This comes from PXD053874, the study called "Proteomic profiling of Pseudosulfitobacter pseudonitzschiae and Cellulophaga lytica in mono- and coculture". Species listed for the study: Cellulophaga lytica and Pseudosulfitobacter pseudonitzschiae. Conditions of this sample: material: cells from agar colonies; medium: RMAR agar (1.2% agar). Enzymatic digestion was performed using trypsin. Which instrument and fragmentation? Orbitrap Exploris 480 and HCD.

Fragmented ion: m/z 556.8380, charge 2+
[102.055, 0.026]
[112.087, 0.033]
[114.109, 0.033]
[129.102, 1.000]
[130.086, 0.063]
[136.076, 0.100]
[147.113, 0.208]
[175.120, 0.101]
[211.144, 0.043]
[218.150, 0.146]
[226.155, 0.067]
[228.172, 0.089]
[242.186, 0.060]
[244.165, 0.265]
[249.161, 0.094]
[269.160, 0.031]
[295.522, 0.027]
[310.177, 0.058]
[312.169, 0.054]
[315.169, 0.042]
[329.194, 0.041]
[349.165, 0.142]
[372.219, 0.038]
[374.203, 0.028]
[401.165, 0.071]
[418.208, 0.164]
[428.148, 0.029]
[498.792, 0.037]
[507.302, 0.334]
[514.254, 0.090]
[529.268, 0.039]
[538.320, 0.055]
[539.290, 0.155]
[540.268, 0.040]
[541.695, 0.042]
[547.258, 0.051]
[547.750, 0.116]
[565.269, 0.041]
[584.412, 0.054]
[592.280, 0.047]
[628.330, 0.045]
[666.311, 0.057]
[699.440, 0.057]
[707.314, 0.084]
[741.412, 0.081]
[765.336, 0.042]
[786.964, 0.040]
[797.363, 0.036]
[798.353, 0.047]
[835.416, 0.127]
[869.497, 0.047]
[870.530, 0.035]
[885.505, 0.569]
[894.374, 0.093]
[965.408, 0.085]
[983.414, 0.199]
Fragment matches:
* 102.055 = Imm-E
* 129.102 = y1-H2O
* 130.086 = y1-NH3
* 147.113 = y1
* 211.144 = b2-NH3
* 226.155 = y2-H2O
* 228.172 = b2
* 244.165 = y2
* 401.165 = internal GEDV
* 498.792 = y9-NH3^2
* 507.302 = y9^2
* 584.412 = y5
* 628.330 = b6
* 699.440 = y6
* 741.412 = b7
* 885.505 = y8
Proposed sequence: VKGEDVIKPK
Match probability: 99%
Not ruled out: n/a
Error: +1.2 ppm; Bonds covered: 8 of 9; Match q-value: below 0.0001; Protein: TonB-dependent receptor plug (Celly_0308, F0RHN4); Position in protein: 261-270; Taxon: Cellulophaga lytica
Probable co-eluting peptide: KGEMTSMEAK, charge 2, m/z 556.26; its peaks: y2 218.150, b3 315.169, b5 547.258, y5 565.269, y6 666.311, b8 894.374, b9 965.408, y9 983.414